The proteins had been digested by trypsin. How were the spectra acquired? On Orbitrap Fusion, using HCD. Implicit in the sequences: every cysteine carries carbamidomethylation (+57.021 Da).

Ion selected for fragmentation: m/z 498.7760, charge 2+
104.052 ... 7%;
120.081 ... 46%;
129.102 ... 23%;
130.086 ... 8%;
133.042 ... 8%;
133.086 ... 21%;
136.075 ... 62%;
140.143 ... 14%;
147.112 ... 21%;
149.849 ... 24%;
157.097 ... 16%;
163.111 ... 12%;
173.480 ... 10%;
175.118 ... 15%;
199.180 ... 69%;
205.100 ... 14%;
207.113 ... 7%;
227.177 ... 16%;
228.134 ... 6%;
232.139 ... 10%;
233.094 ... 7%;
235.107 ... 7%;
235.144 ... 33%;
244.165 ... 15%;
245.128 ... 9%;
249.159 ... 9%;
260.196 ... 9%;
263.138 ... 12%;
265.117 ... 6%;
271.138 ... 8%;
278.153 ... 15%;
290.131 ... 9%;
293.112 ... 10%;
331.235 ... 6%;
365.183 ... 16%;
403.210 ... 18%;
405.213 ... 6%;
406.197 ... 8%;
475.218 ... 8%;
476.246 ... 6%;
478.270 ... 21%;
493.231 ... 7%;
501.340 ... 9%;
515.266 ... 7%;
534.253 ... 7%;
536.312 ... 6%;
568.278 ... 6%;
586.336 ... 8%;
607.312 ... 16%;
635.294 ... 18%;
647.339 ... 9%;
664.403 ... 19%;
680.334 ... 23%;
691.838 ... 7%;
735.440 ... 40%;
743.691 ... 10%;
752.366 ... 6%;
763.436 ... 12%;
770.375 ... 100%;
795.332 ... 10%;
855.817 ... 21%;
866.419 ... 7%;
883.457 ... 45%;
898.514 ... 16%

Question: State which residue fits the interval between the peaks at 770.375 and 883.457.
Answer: Gap 113.082: leucine or isoleucine (L/I), residue mass 113.084.

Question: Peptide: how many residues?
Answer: It contains 8 residues.

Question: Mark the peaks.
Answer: 147.112 y1 +K | 278.153 y2 +M | 365.183 y3 +S | 478.270 y4 +L | 607.312 y5 +E | 770.375 y6 +Y | 883.457 y7 +L | 227.177 b2 +IL | 129.102 y1-18 | 130.086 y1-17 | 752.366 y6-18 | 199.180 a2 | 406.197 internal LYE | 493.231 internal YELS | 104.052 imm(M) | 136.075 imm(Y)

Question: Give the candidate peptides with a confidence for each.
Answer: ILYELSMK (firm)
Another precursor seems to contribute: VYAYGLALK [z=2] - 260.196 y2 | 263.138 b2 | 331.235 y3 | 501.340 y5 | 664.403 y6 | 735.440 y7